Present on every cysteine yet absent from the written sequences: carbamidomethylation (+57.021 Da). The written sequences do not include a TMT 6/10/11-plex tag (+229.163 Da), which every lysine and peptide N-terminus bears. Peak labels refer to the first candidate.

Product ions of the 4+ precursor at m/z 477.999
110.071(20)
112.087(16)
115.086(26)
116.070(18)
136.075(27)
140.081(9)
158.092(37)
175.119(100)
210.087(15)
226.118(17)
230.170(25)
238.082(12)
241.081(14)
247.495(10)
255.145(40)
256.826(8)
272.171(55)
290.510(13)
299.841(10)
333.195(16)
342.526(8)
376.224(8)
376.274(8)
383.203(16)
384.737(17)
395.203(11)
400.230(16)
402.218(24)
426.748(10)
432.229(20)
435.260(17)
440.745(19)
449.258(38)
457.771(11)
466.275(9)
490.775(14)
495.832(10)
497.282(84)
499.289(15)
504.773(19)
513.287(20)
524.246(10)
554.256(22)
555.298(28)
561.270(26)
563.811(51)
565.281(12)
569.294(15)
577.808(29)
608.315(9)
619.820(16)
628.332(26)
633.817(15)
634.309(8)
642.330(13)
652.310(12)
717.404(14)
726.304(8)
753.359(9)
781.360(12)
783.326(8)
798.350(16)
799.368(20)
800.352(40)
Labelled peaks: 175.119 is y1+ +R, 272.171 is y2+ +P, 400.230 is y3+ +Q, 497.282 is y4+ +P, 384.737 is b4++, 256.826 is b4+++, 449.258 is b5++ +E, 299.841 is b5+++, 513.287 is b6++ +Q, 342.526 is b6+++, 577.808 is b7++ +E, 642.330 is b8++ +E, 158.092 is y1-NH3+, 255.145 is y2-NH3+, 383.203 is y3-NH3+, 608.315 is y5-H2O+, 753.359 is y12-H2O++, 376.224 is b4-NH3++, 440.745 is b5-NH3++, 504.773 is b6-NH3++, 569.294 is b7-NH3++, 633.817 is b8-NH3++, 226.118 is internal PQ, 112.087 is Imm-R-NH3, 230.170 is intact tag
Proposed peptide: RRPEEQEEEPQPR (99%)
Modifications: only the fixed ones
Formula: C76[13C]4H130N25[15N]O28
Calculated mass: 1907.9652 Da
Stretches of unproven order: R1-E4

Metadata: The material is from Homo sapiens. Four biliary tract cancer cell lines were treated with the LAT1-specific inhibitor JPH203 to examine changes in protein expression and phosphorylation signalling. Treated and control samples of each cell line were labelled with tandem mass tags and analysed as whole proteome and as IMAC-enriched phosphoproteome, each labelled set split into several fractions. Recorded for this sample: strain: KKU-055; material: biliary tract cancer cells; extract: whole proteome. Cleaved with trypsin. The instrument in this experiment was Q Exactive.